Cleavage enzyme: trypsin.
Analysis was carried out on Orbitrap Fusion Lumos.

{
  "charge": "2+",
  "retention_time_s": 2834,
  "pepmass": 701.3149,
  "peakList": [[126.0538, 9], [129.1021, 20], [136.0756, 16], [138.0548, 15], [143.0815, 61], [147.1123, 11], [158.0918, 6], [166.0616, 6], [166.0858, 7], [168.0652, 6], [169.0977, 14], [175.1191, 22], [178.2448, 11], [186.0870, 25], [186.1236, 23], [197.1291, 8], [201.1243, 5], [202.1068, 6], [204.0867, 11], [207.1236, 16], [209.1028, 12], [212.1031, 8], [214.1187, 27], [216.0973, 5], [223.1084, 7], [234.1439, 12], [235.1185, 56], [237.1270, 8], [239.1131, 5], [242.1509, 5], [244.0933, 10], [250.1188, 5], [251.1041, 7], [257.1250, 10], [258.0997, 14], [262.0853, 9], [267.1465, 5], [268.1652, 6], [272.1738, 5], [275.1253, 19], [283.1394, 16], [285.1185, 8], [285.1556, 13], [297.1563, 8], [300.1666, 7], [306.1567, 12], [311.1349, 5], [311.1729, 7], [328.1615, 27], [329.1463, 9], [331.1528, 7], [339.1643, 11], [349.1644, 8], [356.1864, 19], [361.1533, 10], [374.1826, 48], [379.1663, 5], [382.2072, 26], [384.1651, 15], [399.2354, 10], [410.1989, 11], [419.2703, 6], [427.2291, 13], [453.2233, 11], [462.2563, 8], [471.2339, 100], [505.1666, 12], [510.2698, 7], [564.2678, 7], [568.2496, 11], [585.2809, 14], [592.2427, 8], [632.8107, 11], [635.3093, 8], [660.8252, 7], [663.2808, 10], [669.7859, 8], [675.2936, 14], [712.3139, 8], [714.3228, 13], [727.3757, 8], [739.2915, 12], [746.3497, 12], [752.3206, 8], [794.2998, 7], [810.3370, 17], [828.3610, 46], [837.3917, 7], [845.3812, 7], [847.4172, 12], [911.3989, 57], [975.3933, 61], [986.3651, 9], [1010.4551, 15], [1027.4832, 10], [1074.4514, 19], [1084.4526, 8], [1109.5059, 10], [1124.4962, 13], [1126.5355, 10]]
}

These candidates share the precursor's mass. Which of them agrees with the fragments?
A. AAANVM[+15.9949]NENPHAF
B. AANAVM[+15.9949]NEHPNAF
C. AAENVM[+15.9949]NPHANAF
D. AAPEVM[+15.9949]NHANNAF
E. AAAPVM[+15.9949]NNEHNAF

A, sequence AAANVM[+15.9949]NENPHAF. Matched b and y ions by option: 13 for A, 11 for B, 3 for C, 3 for D and 5 for E.

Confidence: 0.99
Ions assigned: y1 at 166.0858, y2 at 237.1270, y3 at 374.1826, y4 at 471.2339, y5 at 585.2809, y6 at 714.3228, y7 at 828.3610, y8 at 975.3933, y9 at 1074.4514, b2 at 143.0815, b3 at 214.1187, b4 at 328.1615, b5 at 427.2291, y4-H2O at 453.2233, y5-NH3 at 568.2496, y8-CH4SO at 911.3989, b4-NH3 at 311.1349, b5-NH3 at 410.1989, b6-CH4SO at 510.2698, a3 at 186.1236, a4 at 300.1666, a5 at 399.2354, int. AAN at 257.1250, int. ANV at 285.1556, int. PHA at 306.1567, int. NPH at 349.1644, int. NVM[+15.9949] at 361.1533